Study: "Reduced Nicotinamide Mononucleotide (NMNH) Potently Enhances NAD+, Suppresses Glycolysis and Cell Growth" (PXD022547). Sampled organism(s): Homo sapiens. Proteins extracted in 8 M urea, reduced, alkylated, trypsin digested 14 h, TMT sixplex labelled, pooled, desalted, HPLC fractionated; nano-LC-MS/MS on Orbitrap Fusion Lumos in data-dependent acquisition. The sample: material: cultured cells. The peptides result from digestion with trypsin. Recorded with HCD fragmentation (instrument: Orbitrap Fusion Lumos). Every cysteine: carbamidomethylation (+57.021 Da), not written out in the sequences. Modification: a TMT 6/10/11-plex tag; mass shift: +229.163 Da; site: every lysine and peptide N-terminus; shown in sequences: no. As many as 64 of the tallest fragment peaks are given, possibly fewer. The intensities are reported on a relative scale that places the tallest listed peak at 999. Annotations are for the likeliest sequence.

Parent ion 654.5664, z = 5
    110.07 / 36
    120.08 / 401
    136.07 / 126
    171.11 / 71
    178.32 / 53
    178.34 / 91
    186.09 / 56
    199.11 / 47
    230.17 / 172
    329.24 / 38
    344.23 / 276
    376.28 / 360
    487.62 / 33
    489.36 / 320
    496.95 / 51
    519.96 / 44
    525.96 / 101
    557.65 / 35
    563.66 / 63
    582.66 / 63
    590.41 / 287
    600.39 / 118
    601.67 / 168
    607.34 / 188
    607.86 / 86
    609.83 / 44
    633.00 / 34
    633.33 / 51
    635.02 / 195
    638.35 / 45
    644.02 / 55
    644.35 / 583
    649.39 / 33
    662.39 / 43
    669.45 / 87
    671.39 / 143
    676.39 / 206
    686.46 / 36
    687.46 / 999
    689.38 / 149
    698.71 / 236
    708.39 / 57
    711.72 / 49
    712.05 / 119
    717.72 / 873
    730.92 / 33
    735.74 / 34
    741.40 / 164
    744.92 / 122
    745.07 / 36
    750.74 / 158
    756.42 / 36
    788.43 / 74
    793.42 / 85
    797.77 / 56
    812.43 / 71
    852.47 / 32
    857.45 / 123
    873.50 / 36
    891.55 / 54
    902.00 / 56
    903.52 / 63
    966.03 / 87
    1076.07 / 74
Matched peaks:
- 376.28: y1
- 489.36: y2
- 590.41: y3
- 687.46: y4
- 344.23: y4 2+
- 891.55: y6
- 329.24: b1
- 671.39: b5
- 857.45: b7
- 607.86: b8 2+
- 676.39: b9 2+
- 744.92: b10 2+
- 496.95: b10 3+
- 788.43: b11 2+
- 525.96: b11 3+
- 563.66: b12 3+
- 582.66: b13 3+
- 902.00: b14 2+
- 601.67: b14 3+
- 966.03: b15 2+
- 644.35: b15 3+
- 698.71: b16 3+
- 1076.07: b17 2+
- 717.72: b17 3+
- 750.74: b18 3+
- 793.42: b19 3+
- 812.43: b20 3+
- 669.45: y4-H2O
- 171.11: int AV
- 186.09: int GQ
- 199.11: int PT
- 110.07: Imm-H
- 120.08: Imm-F
- 136.07: Imm-Y
- 230.17: cleaved tag
Leading candidate: VGAVDADKHHSLGGQYGVQGFPTIK - 0.99
PTMs: only the fixed ones; Error: -0.5 ppm; Intensity explained: 77%; Bond coverage: 20 of 24; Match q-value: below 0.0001; Protein's organism: Homo sapiens